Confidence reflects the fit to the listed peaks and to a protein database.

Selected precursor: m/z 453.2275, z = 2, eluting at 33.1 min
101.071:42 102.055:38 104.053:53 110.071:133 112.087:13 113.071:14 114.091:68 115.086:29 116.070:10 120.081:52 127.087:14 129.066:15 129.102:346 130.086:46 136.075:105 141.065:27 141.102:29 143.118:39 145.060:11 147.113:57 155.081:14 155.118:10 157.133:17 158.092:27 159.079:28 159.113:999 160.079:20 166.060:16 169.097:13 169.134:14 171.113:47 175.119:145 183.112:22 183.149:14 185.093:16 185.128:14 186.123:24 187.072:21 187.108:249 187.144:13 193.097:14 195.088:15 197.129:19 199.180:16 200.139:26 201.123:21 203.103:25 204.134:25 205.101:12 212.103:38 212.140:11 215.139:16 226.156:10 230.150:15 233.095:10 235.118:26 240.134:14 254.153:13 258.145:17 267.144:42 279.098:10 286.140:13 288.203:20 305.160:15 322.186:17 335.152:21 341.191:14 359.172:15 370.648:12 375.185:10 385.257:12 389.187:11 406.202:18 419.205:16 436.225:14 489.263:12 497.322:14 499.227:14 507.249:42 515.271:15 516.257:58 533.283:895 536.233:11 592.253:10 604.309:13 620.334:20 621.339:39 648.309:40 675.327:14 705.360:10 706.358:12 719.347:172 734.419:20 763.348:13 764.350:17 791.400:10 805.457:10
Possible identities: {"SVADPNFR": "very high"}
Error: +0.2 ppm; Matched intensity: 61%; Neutral mass: 904.440 Da
Labelled peaks: 112.087 Imm-R-NH3; 120.081 Imm-F; 143.118 int VA-CO; 158.092 y1-NH3; 159.113 a2; 169.097 b2-H2O; 171.113 int VA; 175.119 y1; 187.072 int AD; 187.108 b2; 212.103 int PN; 230.150 a3; 240.134 b3-H2O; 258.145 b3; 267.144 y4^2; 286.140 int VAD; 305.160 y2-NH3; 322.186 y2; 359.172 int PNF; 419.205 y3-NH3; 436.225 y3; 515.271 y4-H2O; 516.257 y4-NH3; 533.283 y4; 648.309 y5; 719.347 y6

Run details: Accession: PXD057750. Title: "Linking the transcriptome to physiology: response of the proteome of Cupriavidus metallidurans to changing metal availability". Sample from Cupriavidus metallidurans CH34. The sample: medium: Tris-buffered mineral salt medium with sodium gluconate. The proteins had been digested by trypsin. MS2 spectra: HCD, acquired on Orbitrap Exploris 480.